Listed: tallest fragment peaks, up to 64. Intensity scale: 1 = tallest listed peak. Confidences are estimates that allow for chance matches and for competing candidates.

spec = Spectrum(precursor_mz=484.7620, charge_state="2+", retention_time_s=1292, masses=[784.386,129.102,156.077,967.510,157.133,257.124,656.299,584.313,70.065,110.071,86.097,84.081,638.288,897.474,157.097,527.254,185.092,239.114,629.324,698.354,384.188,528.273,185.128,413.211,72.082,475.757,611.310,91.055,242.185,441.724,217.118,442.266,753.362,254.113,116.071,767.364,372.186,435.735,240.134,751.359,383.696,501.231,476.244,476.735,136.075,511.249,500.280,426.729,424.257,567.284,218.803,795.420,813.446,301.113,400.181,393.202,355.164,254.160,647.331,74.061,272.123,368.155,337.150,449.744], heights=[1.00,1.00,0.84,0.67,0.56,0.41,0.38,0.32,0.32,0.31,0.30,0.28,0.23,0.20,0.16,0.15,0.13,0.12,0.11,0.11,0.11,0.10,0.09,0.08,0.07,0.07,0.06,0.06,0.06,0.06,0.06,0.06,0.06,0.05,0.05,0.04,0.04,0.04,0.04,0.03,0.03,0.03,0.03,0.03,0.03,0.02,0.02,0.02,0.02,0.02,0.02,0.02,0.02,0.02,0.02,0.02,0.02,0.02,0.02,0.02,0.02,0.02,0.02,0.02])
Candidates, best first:
- ALKENGVTH (confident, 99%)
Formula: C41H69N13O14
Precursor mass error: +0.8 ppm
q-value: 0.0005
From protein: Synaptic vesicle membrane protein VAT-1 homolog (VAT1, Q99536)
Protein's organism: Homo sapiens
Order taken from the database: G6-V7
Peak assignments: 72.082 (imm V) | 74.061 (imm T) | 84.081 (imm K-NH3) | 86.097 (imm L/I) | 110.071 (imm H) | 129.102 (GV-CO internal) | 156.077 (y1+) | 157.097 (GV internal) | 157.133 (a2+) | 185.128 (b2+) | 239.114 (y2-H2O+) | 242.185 (LK internal) | 257.124 (y2+) | 301.113 (ENG internal) | 372.186 (KEN internal) | 383.696 (y7-H2O++) | 384.188 (y7-NH3++) | 400.181 (ENGV internal) | 413.211 (y4+) | 424.257 (b4-H2O+) | 442.266 (b4+) | 475.757 (parent-H2O++) | 476.244 (parent-NH3++) | 527.254 (y5+) | 638.288 (y6-H2O+) | 656.299 (y6+) | 767.364 (y7-NH3+) | 784.386 (y7+) | 813.446 (b8+) | 897.474 (y8+)

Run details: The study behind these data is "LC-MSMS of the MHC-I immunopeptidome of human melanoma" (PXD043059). The sample was prepared from Homo sapiens. Experimental condition: extract: MHC class I immunoprecipitated peptides. The peptides were not produced by a protease digestion step. MS used: orbitrap.